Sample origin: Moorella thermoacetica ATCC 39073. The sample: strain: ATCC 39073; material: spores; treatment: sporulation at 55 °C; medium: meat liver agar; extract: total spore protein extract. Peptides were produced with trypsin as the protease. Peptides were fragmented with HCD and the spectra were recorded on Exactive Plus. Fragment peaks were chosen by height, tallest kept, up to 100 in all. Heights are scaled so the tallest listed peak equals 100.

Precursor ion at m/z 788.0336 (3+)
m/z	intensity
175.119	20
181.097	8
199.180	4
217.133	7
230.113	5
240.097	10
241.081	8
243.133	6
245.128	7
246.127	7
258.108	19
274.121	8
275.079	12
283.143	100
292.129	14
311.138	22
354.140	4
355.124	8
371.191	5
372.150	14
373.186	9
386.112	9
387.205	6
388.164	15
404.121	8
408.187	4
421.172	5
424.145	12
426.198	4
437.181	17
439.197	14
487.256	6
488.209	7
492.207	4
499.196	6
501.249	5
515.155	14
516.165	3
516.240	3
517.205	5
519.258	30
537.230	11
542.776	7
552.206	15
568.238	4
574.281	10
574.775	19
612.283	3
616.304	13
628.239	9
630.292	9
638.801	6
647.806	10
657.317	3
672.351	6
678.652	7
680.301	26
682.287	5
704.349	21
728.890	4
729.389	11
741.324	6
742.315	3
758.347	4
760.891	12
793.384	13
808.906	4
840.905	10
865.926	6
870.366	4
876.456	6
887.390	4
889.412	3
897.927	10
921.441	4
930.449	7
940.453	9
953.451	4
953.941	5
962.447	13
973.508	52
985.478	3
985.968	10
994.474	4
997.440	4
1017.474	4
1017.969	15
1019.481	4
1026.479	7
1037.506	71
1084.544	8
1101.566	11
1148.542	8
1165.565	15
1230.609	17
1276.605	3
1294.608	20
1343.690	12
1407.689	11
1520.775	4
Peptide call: FYQENC(+57.02)LLEQPFIKDM(+15.99)DR - very strong, 99%
Modifications: carbamidomethylation on C6 and oxidation on M16
Monoisotopic mass: 2361.0770 Da
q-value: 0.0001
Residues the ladder does not order: F1-Y2, M16-D17
Peak assignments: 175.119 y_1, 217.133 int PF-CO, 230.113 int QE-CO, 240.097 int QE-H2O, 243.133 int LE, 245.128 int PF, 246.127 int C(+57.02)L-CO, 258.108 int QE, 274.121 int C(+57.02)L, 275.079 int NC(+57.02), 283.143 a_2, 292.129 int YQ, 311.138 b_2, 354.140 int QEN-H2O, 371.191 int LEQ, 372.150 int QEN, 373.186 int QPF, 386.112 int ENC(+57.02)-H2O, 387.205 int C(+57.02)LL, 388.164 int NC(+57.02)L, 404.121 int ENC(+57.02), 421.172 int YQE, 437.181 y_3, 439.197 b_3, 487.256 y_8-CH4SO++, 488.209 y_4-CH4SO, 501.249 int NC(+57.02)LL, 517.205 int ENC(+57.02)L, 519.258 y_8++, 552.206 y_4, 568.238 b_4, 574.281 y_9-H2O++, 574.775 y_9-NH3++, 616.304 y_5-CH4SO, 638.801 y_10-H2O++, 647.806 y_10++, 672.351 y_11-CH4SO++, 680.301 y_5, 682.287 b_5, 704.349 y_11++, 728.890 y_12-CH4SO++, 729.389 y_6-CH4SO, 760.891 y_12++, 793.384 y_6, 808.906 y_13-CH4SO++, 840.905 y_13++, 865.926 y_14-CH4SO++, 876.456 y_7-CH4SO, 889.412 y_14-NH3++, 897.927 y_14++, 930.449 y_15-CH4SO++, 940.453 y_7, 953.451 y_15-H2O++, 953.941 y_15-NH3++, 962.447 y_15++, 973.508 y_8-CH4SO, 994.474 y_16-CH4SO++, 1017.474 y_16-H2O++, 1017.969 y_16-NH3++, 1026.479 y_16++, 1037.506 y_8, 1101.566 y_9-CH4SO, 1148.542 y_9-NH3, 1165.565 y_9, 1230.609 y_10-CH4SO, 1276.605 y_10-H2O, 1294.608 y_10, 1343.690 y_11-CH4SO, 1407.689 y_11, 1520.775 y_12